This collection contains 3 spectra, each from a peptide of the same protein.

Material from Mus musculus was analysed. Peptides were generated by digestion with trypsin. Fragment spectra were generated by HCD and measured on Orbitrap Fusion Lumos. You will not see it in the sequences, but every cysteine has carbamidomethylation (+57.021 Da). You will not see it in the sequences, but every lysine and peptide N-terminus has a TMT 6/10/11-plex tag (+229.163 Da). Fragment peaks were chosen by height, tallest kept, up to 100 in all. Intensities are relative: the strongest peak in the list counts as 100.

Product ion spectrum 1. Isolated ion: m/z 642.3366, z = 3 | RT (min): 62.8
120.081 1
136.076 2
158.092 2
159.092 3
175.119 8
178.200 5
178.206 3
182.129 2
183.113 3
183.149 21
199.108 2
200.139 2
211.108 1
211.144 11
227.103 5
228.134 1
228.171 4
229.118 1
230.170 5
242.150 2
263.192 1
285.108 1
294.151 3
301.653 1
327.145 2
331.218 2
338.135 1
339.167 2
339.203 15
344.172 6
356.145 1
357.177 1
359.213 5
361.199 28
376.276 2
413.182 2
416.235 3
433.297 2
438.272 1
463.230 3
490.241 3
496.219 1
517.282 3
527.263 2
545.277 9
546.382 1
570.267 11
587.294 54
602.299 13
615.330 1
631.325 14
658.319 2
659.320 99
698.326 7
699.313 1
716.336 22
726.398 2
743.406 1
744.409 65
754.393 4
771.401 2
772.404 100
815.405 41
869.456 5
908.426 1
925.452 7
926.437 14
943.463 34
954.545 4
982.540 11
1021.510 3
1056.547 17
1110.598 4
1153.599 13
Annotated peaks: 175.119 y1 +R, 361.199 y2 +W, 490.241 y3 +E, 587.294 y4 +P, 294.151 y4(2+), 716.336 y5 +E, 815.405 y6 +V, 943.463 y7 +Q, 1056.547 y8 +L, 1153.599 y9 +P, 359.213 b1 +E, 416.235 b2 +G, 545.277 b3 +E, 602.299 b4 +G, 659.320 b5 +G, 772.404 b6 +L, 869.456 b7 +P, 982.540 b8 +L, 1110.598 b9 +Q, 158.092 y1-NH3, 344.172 y2-NH3, 570.267 y4-NH3, 698.326 y5-H2O, 699.313 y5-NH3, 925.452 y7-H2O, 926.437 y7-NH3, 463.230 y7-H2O(2+), 527.263 b3-H2O, 754.393 b6-H2O, 331.218 a1, 517.282 a3, 631.325 a5, 744.409 a6, 954.545 a8, 183.149 int(LP-CO), 199.108 int(EP-CO), 200.139 int(QV-CO), 211.108 int(VE-H2O), 211.144 int(LP), 227.103 int(EP), 228.134 int(QV), 229.118 int(VE), 242.150 int(LQ), 338.135 int(EPE-H2O), 339.167 int(QVE-H2O), 339.203 int(PLQ), 356.145 int(EPE), 357.177 int(QVE), 413.182 int(PEW), 438.272 int(PLQV), 159.092 Imm-W, 230.170 whole tag
Sequences that fit: {"EGEGGLPLQVEPEWR": "secure, 99%"}

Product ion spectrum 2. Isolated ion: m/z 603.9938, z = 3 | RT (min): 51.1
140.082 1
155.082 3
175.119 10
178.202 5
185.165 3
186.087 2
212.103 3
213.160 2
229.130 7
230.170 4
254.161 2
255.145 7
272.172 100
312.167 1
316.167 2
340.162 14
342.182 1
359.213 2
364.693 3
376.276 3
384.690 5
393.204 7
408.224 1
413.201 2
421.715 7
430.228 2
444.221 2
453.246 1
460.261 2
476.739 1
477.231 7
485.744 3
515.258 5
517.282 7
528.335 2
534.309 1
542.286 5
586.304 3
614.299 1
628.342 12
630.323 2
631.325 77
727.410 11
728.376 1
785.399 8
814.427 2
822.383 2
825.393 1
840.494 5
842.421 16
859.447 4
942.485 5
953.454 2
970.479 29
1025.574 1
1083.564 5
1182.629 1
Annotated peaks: 175.119 y1 +R, 272.172 y2 +P, 444.221 y4 +GD, 515.258 y5 +A, 628.342 y6 +L, 727.410 y7 +V, 840.494 y8 +L, 1025.574 y10 +GQ, 359.213 b1 +E, 460.261 b2 +T, 517.282 b3 +G, 631.325 b4 +N, 728.376 b5 +P, 785.399 b6 +G, 842.421 b7 +G, 970.479 b8 +Q, 1083.564 b9 +L, 1182.629 b10 +V, 254.161 y2-H2O, 255.145 y2-NH3, 614.299 b4-NH3, 825.393 b7-NH3, 953.454 b8-NH3, 814.427 a7, 942.485 a8, 155.082 int(PG), 185.165 int(LV-CO), 186.087 int(GQ), 212.103 int(NP), 213.160 int(LV), 340.162 int(PGGQ), 453.246 int(PGGQL), 230.170 whole tag
Sequences that fit: {"ETGNPGGQLVLAGDPR": "secure, 99%"}

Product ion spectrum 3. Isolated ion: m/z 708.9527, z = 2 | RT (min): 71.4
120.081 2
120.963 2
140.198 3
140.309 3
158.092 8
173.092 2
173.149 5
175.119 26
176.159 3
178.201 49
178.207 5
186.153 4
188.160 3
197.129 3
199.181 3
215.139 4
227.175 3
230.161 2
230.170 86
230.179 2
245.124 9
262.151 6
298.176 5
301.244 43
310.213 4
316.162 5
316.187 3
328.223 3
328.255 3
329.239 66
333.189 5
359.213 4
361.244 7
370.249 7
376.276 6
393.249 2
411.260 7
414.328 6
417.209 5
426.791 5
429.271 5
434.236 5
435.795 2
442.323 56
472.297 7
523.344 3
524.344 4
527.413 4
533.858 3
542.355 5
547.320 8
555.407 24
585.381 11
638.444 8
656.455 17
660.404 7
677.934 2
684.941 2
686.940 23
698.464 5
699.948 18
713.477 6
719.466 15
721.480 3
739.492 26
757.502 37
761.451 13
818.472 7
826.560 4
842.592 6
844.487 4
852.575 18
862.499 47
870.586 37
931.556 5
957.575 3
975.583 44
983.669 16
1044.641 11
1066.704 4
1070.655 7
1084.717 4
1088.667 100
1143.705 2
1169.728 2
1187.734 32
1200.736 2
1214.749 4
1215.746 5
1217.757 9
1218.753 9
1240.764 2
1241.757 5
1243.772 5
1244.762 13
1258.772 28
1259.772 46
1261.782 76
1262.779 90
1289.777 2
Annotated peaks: 175.119 y1 +R, 262.151 y2 +S, 333.189 y3 +A, 434.236 y4 +T, 547.320 y5 +I, 660.404 y6 +L, 761.451 y7 +T, 862.499 y8 +T, 975.583 y9 +I, 1088.667 y10 +L, 329.239 b1 +V, 442.323 b2 +L, 555.407 b3 +I, 656.455 b4 +T, 757.502 b5 +T, 870.586 b6 +L, 983.669 b7 +I, 1084.717 b8 +T, 158.092 y1-NH3, 245.124 y2-NH3, 316.162 y3-NH3, 417.209 y4-NH3, 844.487 y8-H2O, 957.575 y9-H2O, 1070.655 y10-H2O, 638.444 b4-H2O, 739.492 b5-H2O, 852.575 b6-H2O, 1066.704 b8-H2O, 301.244 a1, 414.328 a2, 527.413 a3, 842.592 a6, 699.948 p-H2O(2+), 173.092 int(TA), 197.129 int(IT-H2O), 199.181 int(LI-CO), 215.139 int(IT), 227.175 int(LI), 298.176 int(ITT-H2O), 310.213 int(LIT-H2O), 316.187 int(ITT), 328.223 int(LIT), 429.271 int(LITT), 230.170 whole tag
Sequences that fit: {"VLITTLITASR": "secure, 99%"}

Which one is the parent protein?
Putative helicase MOV-10 (Mov10, P23249).

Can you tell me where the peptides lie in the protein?
VLITTLITASR (619-629), ETGNPGGQLVLAGDPR (668-683), EGEGGLPLQVEPEWR (987-1001).

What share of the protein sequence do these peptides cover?
42 of 1004 residues covered (4%).